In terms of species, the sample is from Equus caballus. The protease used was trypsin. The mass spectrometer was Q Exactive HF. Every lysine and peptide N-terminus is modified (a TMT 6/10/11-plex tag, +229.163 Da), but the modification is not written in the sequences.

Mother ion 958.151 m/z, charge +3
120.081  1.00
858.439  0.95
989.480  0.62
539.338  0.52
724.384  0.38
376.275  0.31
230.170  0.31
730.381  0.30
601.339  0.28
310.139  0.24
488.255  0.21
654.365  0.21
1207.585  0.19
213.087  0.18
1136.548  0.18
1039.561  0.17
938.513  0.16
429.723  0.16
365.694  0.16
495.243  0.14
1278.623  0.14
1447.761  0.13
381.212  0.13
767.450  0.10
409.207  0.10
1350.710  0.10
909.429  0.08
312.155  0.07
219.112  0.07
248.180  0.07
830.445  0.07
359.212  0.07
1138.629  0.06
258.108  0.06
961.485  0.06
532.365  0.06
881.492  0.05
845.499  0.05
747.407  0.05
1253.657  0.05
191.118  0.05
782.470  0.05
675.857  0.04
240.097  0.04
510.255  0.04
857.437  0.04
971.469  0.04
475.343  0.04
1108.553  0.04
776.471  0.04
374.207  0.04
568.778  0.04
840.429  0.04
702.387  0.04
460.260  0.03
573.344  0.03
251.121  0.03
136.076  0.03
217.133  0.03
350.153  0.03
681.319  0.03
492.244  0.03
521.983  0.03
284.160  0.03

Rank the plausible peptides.
EEIEQMFAAFPPDVTGNLDYK (confidence 99%)

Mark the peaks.
376.275: y1, 539.338: y2, 654.365: y3, 767.450: y4, 881.492: y5, 938.513: y6, 1039.561: y7, 1138.629: y8, 1253.657: y9, 1350.710: y10, 675.857: y10²⁺, 1447.761: y11, 724.384: y11²⁺, 359.212: b1, 488.255: b2, 601.339: b3, 730.381: b4, 858.439: b5, 989.480: b6, 1136.548: b7, 1207.585: b8, 1278.623: b9, 840.429: b5-H2O, 971.469: b6-H2O, 460.260: a2, 573.344: a3, 702.387: a4, 830.445: a5, 961.485: a6, 1108.553: a7, 191.118: internal FA-CO, 213.087: internal PD, 219.112: internal FA, 240.097: internal EQ-H2O, 258.108: internal EQ, 310.139: internal PPD, 312.155: internal PDV, 350.153: internal MFA, 409.207: internal PPDV, 510.255: internal PPDVT, 120.081: imm. F, 136.076: imm. Y, 230.170: tag ion

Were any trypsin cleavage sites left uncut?
There are none.

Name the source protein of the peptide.
Myosin light chain 2 (MYL2, A0A3Q2HCS5), residues 118 to 138.

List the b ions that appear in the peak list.
b1, b2, b3, b4, b5, b6, b7, b8 and b9.